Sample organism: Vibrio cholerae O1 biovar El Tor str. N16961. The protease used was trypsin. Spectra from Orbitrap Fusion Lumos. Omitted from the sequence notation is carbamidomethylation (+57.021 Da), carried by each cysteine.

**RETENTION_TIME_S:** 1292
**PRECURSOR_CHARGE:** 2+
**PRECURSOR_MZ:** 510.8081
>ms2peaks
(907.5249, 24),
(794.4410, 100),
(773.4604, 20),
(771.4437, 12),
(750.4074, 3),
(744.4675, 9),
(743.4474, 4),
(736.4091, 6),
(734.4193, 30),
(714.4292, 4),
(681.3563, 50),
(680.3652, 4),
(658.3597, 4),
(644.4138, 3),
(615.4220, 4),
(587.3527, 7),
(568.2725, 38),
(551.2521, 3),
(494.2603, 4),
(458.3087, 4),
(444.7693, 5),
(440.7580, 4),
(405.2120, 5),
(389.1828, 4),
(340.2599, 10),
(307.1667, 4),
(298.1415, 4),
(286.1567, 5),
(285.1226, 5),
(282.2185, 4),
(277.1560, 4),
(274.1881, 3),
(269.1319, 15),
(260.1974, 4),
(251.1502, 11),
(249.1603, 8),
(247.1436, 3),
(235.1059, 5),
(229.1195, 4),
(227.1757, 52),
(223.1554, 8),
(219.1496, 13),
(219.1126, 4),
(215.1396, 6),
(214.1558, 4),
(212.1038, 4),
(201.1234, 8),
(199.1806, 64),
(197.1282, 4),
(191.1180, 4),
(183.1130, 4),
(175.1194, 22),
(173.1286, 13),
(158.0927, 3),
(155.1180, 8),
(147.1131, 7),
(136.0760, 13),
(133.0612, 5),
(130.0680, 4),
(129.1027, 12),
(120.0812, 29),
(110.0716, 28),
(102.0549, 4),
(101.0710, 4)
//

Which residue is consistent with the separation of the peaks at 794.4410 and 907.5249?
Delta = 113.0839; match: leucine or isoleucine (L/I) (residue mass 113.0841).

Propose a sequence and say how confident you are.
ILLLYTER
ID confidence: 99%
Also possible: n/a

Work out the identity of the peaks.
E immonium (102.0549) | Y immonium (136.0760) | y1-NH3 (158.0927) | y1 (175.1194) | a2 (199.1806) | b2 (227.1757) | LY-CO internal (249.1603) | LY internal (277.1560) | b3 (340.2599) | y3 (405.2120) | y4-NH3 (551.2521) | y4 (568.2725) | y5 (681.3563) | y6 (794.4410) | y7 (907.5249)

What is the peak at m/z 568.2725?
You are looking at y4 at m/z 568.2725, which corresponds to the last 4 residues (YTER), charge 1+.

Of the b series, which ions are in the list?
b2 and b3.

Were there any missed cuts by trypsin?
It has none.

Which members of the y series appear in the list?
y1, y3, y4, y5, y6 and y7.